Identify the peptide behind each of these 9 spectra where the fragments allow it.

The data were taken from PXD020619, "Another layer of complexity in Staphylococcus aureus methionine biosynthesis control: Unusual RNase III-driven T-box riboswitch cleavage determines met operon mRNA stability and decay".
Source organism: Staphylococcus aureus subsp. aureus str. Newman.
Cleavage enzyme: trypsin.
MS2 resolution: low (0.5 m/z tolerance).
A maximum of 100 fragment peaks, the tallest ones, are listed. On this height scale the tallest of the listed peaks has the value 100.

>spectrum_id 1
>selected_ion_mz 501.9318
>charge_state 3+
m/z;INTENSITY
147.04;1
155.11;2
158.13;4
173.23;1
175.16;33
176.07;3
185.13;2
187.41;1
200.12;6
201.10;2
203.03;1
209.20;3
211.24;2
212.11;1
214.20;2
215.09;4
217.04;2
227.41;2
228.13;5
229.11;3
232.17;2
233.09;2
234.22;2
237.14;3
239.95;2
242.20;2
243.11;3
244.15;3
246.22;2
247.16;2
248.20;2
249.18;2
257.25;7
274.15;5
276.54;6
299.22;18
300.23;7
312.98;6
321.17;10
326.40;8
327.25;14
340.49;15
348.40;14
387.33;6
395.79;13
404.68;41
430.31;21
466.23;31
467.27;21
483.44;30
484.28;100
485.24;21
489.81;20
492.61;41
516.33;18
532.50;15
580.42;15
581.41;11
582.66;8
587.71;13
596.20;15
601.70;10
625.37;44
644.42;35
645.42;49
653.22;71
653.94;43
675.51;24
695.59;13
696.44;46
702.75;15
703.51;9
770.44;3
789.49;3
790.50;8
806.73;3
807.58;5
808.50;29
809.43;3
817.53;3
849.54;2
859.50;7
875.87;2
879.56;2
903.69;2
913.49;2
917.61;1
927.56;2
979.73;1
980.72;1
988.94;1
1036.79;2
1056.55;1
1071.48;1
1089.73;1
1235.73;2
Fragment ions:
y1 +K[Label:13C(6)15N(2)] 155.11
y4 +TFL 516.33
y5 +E 645.42
y6 +Y 808.50
y6(2+) 404.68
y7 +A 879.56
b5 625.37
b6 +A 696.44
b7 +Y 859.50
b7(2+) 430.31
b11(2+) 675.51
y6-H2O 790.50
y6-H2O(2+) 395.79
y6+i 809.43
Rank 1: R[Label:13C(6)15N(4)]ITDEAYETFLK[Label:13C(6)15N(2)]
How sure: 98%
Alternatives: none
Modifications: a heavy SILAC label on R1 and a heavy SILAC label on K12 | Order not fixed by the main ion series: R1-E5, T9-L11

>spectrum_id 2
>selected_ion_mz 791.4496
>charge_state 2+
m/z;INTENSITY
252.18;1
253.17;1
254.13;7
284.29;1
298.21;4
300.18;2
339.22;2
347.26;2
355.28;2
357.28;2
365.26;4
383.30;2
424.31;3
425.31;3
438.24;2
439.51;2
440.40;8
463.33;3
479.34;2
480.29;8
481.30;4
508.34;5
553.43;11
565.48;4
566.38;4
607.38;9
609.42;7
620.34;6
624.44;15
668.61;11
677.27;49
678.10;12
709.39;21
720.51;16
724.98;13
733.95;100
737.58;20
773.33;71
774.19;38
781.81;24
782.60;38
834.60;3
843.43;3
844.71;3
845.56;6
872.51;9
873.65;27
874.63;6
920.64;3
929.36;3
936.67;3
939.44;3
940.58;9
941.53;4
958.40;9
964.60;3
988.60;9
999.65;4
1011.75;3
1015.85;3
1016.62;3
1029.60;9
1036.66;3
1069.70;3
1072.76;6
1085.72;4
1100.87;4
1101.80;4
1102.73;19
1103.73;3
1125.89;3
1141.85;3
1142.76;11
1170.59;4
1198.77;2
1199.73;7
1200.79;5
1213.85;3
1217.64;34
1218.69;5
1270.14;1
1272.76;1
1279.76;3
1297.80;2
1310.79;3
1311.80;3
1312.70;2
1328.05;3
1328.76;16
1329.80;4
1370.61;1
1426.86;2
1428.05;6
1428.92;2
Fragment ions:
y2 +VK[Label:13C(6)15N(2)] 254.13
y3 +E 383.30
y4 +G 440.40
y5 +L 553.43
y6 +A 624.44
y7 +L 737.58
y8 +K[Label:13C(6)15N(2)] 873.65
y9 +D 988.60
y10 +N 1102.73
y11 +D 1217.64
y11(2+) 609.42
y12(2+) +K[Label:13C(6)15N(2)] 677.27
y13(2+) +L 733.95
b4 480.29
b6 +ND 709.39
b7 +K[Label:13C(6)15N(2)] 845.56
b9 +LA 1029.60
b10 +L 1142.76
b12 +GE 1328.76
y6-NH3 607.38
y7-NH3 720.51
y10-NH3 1085.72
y12-H2O(2+) 668.61
y13-H2O(2+) 724.98
b3-H2O 347.26
b4-NH3 463.33
b8-H2O 940.58
b12-H2O 1310.79
b12-NH3 1311.80
a5 566.38
precursor-H2O(2+) 782.60
b4+i 481.30
y8+i 874.63
y10+i 1103.73
y11+i 1218.69
b12-NH3+i 1312.70
b12+i 1329.80
Rank 1: DLK[Label:13C(6)15N(2)]DNDK[Label:13C(6)15N(2)]LALGEVK[Label:13C(6)15N(2)]
How sure: 50%
Alternatives: DLK[Label:13C(6)15N(2)]DNDK[Label:13C(6)15N(2)]IALGEVK[Label:13C(6)15N(2)] (prob. 50%)
Leucine and isoleucine cannot be told apart here.

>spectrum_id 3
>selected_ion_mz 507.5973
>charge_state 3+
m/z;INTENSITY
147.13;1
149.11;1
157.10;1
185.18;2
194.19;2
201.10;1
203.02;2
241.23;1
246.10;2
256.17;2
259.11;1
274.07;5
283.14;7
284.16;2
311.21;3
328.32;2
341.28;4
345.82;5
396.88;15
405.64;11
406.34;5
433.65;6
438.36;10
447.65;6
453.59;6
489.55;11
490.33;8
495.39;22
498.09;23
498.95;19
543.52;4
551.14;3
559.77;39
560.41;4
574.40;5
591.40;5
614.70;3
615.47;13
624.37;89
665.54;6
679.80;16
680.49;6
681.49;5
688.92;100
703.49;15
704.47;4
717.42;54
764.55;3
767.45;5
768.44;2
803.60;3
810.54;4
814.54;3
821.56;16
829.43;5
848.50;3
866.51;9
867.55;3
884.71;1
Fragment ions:
y5 591.40
y6(2+) +V 345.82
y7 +L 803.60
y10(2+) +SEV 559.77
y11(2+) +E 624.37
y12(2+) +E 688.92
y13(2+) +G 717.42
b3 +SGE 274.07
y5-NH3 574.40
y11-H2O(2+) 615.47
y12-H2O(2+) 679.80
Rank 1: SGEESEVLVADK[Label:13C(6)15N(2)]NK[Label:13C(6)15N(2)]
How sure: 99%
Alternatives: none
Modifications: a heavy SILAC label on K12 and a heavy SILAC label on K14 | Order not fixed by the main ion series: S5-V7, A10-K14

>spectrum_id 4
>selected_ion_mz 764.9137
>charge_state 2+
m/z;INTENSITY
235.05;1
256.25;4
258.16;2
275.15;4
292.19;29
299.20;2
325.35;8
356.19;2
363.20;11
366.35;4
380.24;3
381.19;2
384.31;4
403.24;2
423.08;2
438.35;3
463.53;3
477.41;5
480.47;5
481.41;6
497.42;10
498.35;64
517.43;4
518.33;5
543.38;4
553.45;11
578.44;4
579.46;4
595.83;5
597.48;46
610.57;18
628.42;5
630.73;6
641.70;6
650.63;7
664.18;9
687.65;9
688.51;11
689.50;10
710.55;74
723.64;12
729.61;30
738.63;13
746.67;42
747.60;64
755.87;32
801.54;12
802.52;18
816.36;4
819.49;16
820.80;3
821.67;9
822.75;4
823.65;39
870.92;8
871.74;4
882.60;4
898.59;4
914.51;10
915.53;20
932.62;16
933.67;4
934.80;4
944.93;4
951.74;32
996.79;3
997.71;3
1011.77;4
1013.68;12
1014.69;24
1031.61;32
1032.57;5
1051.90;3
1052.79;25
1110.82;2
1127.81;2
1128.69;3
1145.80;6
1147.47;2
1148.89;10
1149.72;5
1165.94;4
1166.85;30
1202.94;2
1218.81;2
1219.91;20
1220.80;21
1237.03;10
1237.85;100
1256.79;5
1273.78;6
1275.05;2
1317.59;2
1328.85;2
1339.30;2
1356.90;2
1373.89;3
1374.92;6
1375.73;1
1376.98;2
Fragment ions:
y2 +TK[Label:13C(6)15N(2)] 256.25
y3 +Q 384.31
y4 +N 498.35
y5 +V 597.48
y6 +L 710.55
y7 +I 823.65
y8 +Q 951.74
y9 +T 1052.79
y10 +N 1166.85
y11 +A 1237.85
b2 +YQ 292.19
b3 +A 363.20
b4 +N 477.41
b5 +T 578.44
b7 +QI 819.49
b8 +L 932.62
b9 +V 1031.61
b10 +N 1145.80
b11 +Q 1273.78
b12 +T 1374.92
y3-H2O 366.35
y4-H2O 480.47
y4-NH3 481.41
y11-NH3 1220.80
y11-H2O(2+) 610.57
b2-NH3 275.15
b6-H2O 688.51
b7-H2O 801.54
b7-NH3 802.52
b8-H2O 914.51
b8-NH3 915.53
b9-H2O 1013.68
b9-NH3 1014.69
b10-H2O 1127.81
b10-NH3 1128.69
b11-NH3 1256.79
b12-H2O 1356.90
precursor-H2O(2+) 755.87
b9+i 1032.57
b12+i 1375.73
Rank 1: YQANTQILVNQTK[Label:13C(6)15N(2)]
How sure: 99%
Alternatives: none
Modifications: a heavy SILAC label on K13 | Order not fixed by the main ion series: Y1-Q2

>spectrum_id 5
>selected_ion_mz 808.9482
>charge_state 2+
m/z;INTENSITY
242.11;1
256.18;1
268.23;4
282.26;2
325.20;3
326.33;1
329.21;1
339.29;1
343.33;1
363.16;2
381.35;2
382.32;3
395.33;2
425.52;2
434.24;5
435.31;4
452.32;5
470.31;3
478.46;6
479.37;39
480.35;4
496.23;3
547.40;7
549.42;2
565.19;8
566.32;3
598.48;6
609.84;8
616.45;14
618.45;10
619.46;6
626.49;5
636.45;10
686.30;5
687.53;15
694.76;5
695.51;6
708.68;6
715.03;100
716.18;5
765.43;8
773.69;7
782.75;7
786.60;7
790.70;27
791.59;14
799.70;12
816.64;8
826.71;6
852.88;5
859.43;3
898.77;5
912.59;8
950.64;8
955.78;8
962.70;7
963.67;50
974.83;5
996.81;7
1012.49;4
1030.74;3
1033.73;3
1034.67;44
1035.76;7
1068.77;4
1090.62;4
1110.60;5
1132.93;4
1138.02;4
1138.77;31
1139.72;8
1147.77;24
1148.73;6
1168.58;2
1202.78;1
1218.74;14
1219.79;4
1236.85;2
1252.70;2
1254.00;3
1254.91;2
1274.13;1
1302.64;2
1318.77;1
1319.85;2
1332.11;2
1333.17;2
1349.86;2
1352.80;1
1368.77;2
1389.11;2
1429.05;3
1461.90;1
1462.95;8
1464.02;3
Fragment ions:
y4 479.37
y5 +H 616.45
y6 +A 687.53
y7 +E 816.64
y8 +F 963.67
y9 +A 1034.67
y10 +L 1147.77
y11 +A 1218.74
y13 +PL 1429.05
y13(2+) 715.03
b5 470.31
b11 1138.77
b12(2+) +P 618.45
b13 +N 1349.86
b14 +I 1462.95
y5-H2O 598.48
b4-H2O 381.35
b5-H2O 452.32
b7-H2O 636.45
b9-H2O 912.59
a7 626.49
y4+i 480.35
y9+i 1035.76
b11+i 1139.72
y10+i 1148.73
y11+i 1219.79
b14+i 1464.02
Rank 1: STPLALAFEAHPNIK[Label:13C(6)15N(2)]
How sure: 99%
Alternatives: none
Modifications: a heavy SILAC label on K15 | Order not fixed by the main ion series: S1-T2, P3-L4

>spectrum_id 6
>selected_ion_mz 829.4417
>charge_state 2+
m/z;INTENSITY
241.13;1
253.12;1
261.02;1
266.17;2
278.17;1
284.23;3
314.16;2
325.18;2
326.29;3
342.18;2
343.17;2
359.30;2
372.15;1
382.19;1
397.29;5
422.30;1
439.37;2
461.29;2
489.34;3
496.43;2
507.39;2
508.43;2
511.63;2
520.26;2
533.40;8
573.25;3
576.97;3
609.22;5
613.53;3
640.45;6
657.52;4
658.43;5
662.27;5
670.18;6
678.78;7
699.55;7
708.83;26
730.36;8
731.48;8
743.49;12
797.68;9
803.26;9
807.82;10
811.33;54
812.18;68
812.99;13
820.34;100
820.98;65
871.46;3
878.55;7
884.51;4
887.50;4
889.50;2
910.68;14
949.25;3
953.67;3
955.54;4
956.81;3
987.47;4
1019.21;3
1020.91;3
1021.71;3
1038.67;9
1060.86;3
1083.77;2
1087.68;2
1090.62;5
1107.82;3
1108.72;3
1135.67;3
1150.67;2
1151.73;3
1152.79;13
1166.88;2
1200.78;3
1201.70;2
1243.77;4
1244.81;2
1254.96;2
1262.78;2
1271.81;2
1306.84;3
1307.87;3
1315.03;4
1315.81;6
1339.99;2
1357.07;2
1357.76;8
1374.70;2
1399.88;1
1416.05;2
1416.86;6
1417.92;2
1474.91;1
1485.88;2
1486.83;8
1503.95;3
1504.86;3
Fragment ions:
y2 +EK[Label:13C(6)15N(2)] 284.23
y3 +L 397.29
y4 +K[Label:13C(6)15N(2)] 533.40
y7 +FTE 910.68
y8 +Q 1038.67
y9 +N 1152.79
y9(2+) 576.97
y10 +Y 1315.81
y10(2+) 658.43
y11 +T 1416.86
y11(2+) 708.83
b12 1503.95
y8-NH3 1021.71
y9-NH3 1135.67
b3-NH3 326.29
b4-NH3 489.34
b6-H2O 730.36
b7-NH3 878.55
b10-H2O 1243.77
b11-NH3 1357.76
b12-H2O 1485.88
b12-NH3 1486.83
b12-H2O(2+) 743.49
precursor-H2O(2+) 820.34
y11+i 1417.92
Rank 1: QLTYNQFTEK[Label:13C(6)15N(2)]LEK[Label:13C(6)15N(2)]
How sure: 99%
Alternatives: none
Modifications: a heavy SILAC label on K10 and a heavy SILAC label on K13 | Order not fixed by the main ion series: Q1-L2, F7-E9

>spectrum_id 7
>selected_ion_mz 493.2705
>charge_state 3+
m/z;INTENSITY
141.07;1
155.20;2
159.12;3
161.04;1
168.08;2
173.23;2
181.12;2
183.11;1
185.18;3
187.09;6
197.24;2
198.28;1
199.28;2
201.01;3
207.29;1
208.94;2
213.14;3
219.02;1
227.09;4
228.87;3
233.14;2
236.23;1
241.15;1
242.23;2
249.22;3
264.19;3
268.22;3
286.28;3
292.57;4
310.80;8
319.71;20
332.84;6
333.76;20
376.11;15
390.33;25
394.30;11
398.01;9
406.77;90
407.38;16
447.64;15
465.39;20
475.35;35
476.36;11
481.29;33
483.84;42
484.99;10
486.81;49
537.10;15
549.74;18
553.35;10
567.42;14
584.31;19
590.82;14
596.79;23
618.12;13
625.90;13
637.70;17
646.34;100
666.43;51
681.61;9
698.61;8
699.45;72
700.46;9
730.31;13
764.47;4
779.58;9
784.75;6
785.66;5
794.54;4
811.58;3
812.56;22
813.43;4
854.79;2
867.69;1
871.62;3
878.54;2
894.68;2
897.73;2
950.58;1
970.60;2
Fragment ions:
y3(2+) +TLK[Label:13C(6)15N(2)] 185.18
y5 +NT 584.31
y6 +D 699.45
y7 +L 812.56
y7(2+) 406.77
y11(2+) 646.34
b2 +DA 187.09
b3 +V 286.28
b6 +R[Label:13C(6)15N(4)]DV 666.43
b6(2+) 333.76
b7 +L 779.58
b7(2+) 390.33
y7-H2O 794.54
a2 159.12
b5 or y5-NH3 567.42
y10(2+) or b11-H2O(2+) 596.79
y6+i 700.46
y7+i 813.43
Rank 1: DAVR[Label:13C(6)15N(4)]DVLDNTTLK[Label:13C(6)15N(2)]
How sure: 99%
Alternatives: none
Modifications: a heavy SILAC label on R4 and a heavy SILAC label on K13 | Order not fixed by the main ion series: D1-A2, R4-V6, N9-T10, T11-K13

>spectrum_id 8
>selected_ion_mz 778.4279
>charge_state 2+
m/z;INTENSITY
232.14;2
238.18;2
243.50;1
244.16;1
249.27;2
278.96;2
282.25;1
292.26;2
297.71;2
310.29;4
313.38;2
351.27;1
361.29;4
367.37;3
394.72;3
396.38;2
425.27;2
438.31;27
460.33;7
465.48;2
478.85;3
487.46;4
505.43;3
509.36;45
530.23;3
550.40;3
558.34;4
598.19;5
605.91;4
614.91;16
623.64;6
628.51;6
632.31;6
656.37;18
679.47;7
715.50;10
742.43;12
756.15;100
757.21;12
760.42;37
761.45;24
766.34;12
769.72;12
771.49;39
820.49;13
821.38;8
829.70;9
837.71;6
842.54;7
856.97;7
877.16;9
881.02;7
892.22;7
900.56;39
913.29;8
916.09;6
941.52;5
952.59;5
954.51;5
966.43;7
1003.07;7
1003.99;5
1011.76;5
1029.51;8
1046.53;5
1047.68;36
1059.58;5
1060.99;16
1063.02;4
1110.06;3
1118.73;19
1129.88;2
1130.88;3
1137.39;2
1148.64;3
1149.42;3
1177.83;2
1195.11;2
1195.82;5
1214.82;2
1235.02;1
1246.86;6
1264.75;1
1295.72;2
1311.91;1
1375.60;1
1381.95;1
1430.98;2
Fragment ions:
y2 +GR 232.14
y3 +E 361.29
y4 +V 460.33
y7 +PTL 771.49
y8 +E 900.56
y9 +F 1047.68
y10 +A 1118.73
b3 +[Delta:H(2)C(2)]-LGI 310.29
b4 +Q 438.31
b5 +A 509.36
b6 +F 656.37
b11 1195.82
y9-H2O 1029.51
y11-H2O(2+) 614.91
b3-H2O 292.26
b11-H2O 1177.83
a3 282.25
a6 628.51
precursor-H2O(2+) 769.72
Rank 1: [Delta:H(2)C(2)]-LGIQAFEPTLVEGR
How sure: 90%
Alternatives: none
Modifications: an acetaldehyde adduct on the N-terminus | Order not fixed by the main ion series: L1-I3, P8-L10, G13-R14

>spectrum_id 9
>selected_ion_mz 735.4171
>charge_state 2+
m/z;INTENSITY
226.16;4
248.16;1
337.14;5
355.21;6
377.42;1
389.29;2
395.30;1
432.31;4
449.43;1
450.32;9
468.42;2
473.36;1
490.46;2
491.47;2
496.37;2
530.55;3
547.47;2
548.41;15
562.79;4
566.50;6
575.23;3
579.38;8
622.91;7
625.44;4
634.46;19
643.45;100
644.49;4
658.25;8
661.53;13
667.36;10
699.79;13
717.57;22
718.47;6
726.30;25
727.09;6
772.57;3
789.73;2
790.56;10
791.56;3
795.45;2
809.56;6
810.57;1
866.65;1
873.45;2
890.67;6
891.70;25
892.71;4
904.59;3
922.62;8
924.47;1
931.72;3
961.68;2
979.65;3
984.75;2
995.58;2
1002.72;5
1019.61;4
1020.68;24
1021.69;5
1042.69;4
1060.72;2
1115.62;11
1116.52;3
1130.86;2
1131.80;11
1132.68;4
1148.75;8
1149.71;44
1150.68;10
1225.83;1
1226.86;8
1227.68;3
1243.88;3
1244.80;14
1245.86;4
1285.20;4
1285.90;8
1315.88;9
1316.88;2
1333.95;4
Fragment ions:
y2 +AK[Label:13C(6)15N(2)] 226.16
y3 +E 355.21
y4 +K[Label:13C(6)15N(2)] 491.47
y5 +G 548.41
y6 +L 661.53
y7 +E 790.56
y8 +T 891.70
y9 +E 1020.68
y10 +E 1149.71
y11 +K[Label:13C(6)15N(2)] 1285.90
y11(2+) 643.45
b4 450.32
b5 +E 579.38
b7 +TE 809.56
b8 +L 922.62
b9 +G 979.65
b10 +K[Label:13C(6)15N(2)] 1115.62
b11 +E 1244.80
b12 +A 1315.88
y7-H2O 772.57
y9-H2O 1002.72
y11-H2O(2+) 634.46
b4-H2O 432.31
b8-H2O 904.59
b11-H2O 1226.86
precursor-H2O(2+) 726.30
b7+i 810.57
y8+i 892.71
y9+i 1021.69
b10+i 1116.52
y10+i 1150.68
b11+i 1245.86
b12+i 1316.88
Rank 1: AIK[Label:13C(6)15N(2)]EETELGK[Label:13C(6)15N(2)]EAK[Label:13C(6)15N(2)]
How sure: 99%
Alternatives: none
Modifications: a heavy SILAC label on K3, a heavy SILAC label on K10 and a heavy SILAC label on K13 | Order not fixed by the main ion series: A1-I2